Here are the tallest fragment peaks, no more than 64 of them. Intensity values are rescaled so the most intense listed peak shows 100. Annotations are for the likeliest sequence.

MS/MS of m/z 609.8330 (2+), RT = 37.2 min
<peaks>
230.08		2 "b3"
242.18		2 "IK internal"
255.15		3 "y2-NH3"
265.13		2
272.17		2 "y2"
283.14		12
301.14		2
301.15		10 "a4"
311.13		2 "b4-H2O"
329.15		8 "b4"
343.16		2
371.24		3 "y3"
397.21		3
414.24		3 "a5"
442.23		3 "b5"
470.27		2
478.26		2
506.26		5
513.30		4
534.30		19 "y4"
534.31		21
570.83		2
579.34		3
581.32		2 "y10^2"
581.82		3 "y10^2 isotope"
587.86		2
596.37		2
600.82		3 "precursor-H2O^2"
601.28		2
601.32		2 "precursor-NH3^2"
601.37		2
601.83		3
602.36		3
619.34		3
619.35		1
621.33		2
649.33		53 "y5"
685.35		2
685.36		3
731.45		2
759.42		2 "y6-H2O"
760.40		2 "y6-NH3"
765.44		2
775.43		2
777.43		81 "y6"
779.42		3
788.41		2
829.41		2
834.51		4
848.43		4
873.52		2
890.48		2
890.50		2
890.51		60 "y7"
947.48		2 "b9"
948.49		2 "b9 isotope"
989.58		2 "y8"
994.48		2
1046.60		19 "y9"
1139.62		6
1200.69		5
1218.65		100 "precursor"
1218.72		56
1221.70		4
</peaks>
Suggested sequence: GDGVIKDYVPR (99%)
PTMs: none | Chemical formula: C54H87N15O17 | Calculated monoisotopic mass: 1217.6404 Da | Explained intensity: 68% | Bonds covered: 9 of 10 | From protein: Gliding motility protein GldN (gldN, A0A3M7LAE5) | Observed mass: 1217.651 Da | Termini: one end was not made by the enzyme | Residues whose order the peaks leave open: P10-R11

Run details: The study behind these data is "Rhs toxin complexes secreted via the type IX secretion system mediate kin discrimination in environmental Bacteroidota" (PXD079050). Origin (species): Chryseobacterium nematophagum. Sample details: material: culture supernatant (secreted proteins); time: overnight culture; extract: TCA precipitation. Cleaved with trypsin. Instrument used: timsTOF HT.